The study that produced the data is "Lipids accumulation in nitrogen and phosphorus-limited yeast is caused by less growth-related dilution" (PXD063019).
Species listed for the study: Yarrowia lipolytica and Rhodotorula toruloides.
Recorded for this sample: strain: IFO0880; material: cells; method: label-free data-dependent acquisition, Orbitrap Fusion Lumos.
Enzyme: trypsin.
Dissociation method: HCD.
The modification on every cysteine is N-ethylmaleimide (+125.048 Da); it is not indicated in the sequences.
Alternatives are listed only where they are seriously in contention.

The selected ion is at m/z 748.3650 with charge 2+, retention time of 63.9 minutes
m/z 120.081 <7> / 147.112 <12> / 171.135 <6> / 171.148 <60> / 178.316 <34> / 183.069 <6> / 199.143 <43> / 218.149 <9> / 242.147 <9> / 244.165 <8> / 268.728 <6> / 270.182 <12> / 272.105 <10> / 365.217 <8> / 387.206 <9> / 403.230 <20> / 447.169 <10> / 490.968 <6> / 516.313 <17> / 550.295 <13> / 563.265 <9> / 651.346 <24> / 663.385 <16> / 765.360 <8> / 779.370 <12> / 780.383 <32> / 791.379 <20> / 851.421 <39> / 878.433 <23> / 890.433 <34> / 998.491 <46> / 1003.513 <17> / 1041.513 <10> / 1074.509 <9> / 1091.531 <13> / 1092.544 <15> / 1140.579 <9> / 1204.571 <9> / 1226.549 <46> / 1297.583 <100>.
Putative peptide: VVACFAETGQFAK [confident]
Monoisotopic mass: 1494.7177 Da
Precursor error: -1.5 ppm
Bond coverage: 10 of 12
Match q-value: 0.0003
Observed mass: 1494.715 Da
Residues whose order the peaks leave open: G9-Q10
Fragment annotation: imm(F) at 120.081 | y1 at 147.112 | a2 at 171.148 | b2 at 199.143 | y2 at 218.149 | b3 at 270.182 | y3 at 365.217 | int(ACF) at 447.169 | y5 at 550.295 | y6 at 651.346 | y7 at 780.383 | y8 at 851.421 | y9 at 998.491 | y10 at 1226.549 | y11 at 1297.583